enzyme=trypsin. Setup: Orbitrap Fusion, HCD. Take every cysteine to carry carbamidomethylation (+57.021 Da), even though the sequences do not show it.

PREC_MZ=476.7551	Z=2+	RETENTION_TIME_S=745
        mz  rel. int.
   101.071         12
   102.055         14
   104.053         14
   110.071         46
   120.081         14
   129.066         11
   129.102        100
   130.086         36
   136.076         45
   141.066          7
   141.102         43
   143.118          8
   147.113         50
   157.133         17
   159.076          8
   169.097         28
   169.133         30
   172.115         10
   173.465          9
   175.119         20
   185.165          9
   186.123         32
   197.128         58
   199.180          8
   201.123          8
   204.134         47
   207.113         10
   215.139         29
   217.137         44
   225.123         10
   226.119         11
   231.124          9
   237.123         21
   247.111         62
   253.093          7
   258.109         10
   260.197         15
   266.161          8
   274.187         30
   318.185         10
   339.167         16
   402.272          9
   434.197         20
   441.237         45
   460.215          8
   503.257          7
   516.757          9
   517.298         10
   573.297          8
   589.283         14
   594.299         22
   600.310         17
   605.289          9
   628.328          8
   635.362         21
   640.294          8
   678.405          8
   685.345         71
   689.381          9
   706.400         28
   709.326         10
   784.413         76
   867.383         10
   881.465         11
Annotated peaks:
* 247.11 = y2 +PM
* 628.33 = y5 +RPQ
* 685.35 = y6 +G
* 784.41 = y7 +V
* 881.47 = y8 +P
* 441.24 = y8²⁺
* 169.10 = b2 +AP
* 706.40 = b7
* 141.10 = a2
* 678.41 = a7
* 635.36 = int(PVGRPQ)
* 101.07 = Imm-Q
* 104.05 = Imm-M
Interpretation: APVGRPQPM
Probability correct: 99%
PTMs: none
Precursor mass error: -0.4 ppm
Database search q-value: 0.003
Cleavage: one end was not made by the enzyme